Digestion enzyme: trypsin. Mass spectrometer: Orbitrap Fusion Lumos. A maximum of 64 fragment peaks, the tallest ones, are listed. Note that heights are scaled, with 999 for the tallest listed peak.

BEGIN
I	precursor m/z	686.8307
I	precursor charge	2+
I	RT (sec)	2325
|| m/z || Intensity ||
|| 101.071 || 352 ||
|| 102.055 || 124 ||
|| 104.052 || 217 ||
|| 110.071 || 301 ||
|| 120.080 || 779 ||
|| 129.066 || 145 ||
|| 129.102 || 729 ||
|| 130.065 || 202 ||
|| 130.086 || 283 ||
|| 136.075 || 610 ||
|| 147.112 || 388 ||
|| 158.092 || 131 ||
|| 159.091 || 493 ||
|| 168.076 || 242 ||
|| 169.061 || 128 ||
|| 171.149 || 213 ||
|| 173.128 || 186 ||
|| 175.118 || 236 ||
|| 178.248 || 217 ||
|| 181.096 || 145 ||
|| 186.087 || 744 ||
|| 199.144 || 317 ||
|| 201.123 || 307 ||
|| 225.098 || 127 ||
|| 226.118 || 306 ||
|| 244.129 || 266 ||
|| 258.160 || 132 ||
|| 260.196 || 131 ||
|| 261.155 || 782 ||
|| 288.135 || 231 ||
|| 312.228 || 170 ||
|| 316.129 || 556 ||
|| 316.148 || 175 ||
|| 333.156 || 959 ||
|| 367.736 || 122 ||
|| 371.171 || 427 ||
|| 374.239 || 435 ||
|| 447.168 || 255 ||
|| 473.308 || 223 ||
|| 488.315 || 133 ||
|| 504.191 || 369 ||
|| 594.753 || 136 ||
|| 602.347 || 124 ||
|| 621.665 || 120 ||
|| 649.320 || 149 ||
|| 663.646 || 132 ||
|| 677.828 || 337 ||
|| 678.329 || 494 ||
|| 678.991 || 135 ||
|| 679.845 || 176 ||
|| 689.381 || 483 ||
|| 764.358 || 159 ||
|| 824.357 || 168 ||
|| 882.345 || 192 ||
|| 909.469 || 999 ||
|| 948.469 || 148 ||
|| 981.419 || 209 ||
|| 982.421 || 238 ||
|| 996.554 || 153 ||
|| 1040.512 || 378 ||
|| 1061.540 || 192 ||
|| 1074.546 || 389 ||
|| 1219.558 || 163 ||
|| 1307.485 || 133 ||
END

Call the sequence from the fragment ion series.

The 2+ precursor ion, m/z 686.8307, has neutral mass 1371.647 Da.

y series, C-terminal residue first, counted from water plus a proton (19.018):
y1 147.112: +128.094 = K
y2 261.155: +114.043 = N
y3 374.239: +113.084 = L/I
y4 473.308: +99.069 = V
y5 602.347: +129.039 = a mass that would fit E
y6 689.381: +87.034 = S
y8 909.469: +220.088 = a gap, perhaps G + Y
y9 1040.512: +131.043 = M
What remains between the final y ion and the whole peptide (MH+)? 332.14 = a gap, left open

In the b series, reading runs from the N-terminus and begins at a proton (1.007):
b2 186.087: +185.080 = a gap, perhaps A + N, or G + Q
b3 333.156: +147.069 = F

Combined: <185.080>FM<220.088>S<129.039>VLNK. These steps give only the mass of each gap. I and L are not distinguished.

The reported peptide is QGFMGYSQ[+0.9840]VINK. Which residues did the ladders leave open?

The gap of 185.080 is QG, calculated 185.080.
The gap of 220.088 is GY, calculated 220.085.
The gap of 129.039 is Q[+0.9840], calculated 129.043.
Whole peptide: calculated 1371.649 Da, measured 1371.647.

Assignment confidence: confident, 99%
Peak annotations:
- 909.469: y8
- 333.156: b3
- 261.155: y2
- 120.080: immonium F
- 186.087: b2
- 129.102: y1-H2O
- 136.075: immonium Y
- 316.129: b3-NH3
- 678.329: prec-H2O²⁺+i
- 689.381: y6
- 374.239: y3
- 147.112: y1
- 1040.512: y9
- 504.191: b5-NH3
- 101.071: a1
- 677.828: prec-H2O²⁺
- 130.086: y1-NH3
- 244.129: y2-NH3
- 447.168: b4-NH3
- 168.076: b2-H2O
- 982.421: b9-H2O+i
- 473.308: y4
- 104.052: immonium M
- 981.419: b9-H2O
- 882.345: b8-H2O
- 316.148: internal SQ[+0.9840]V
- 158.092: a2
- 169.061: b2-NH3
- 602.347: y5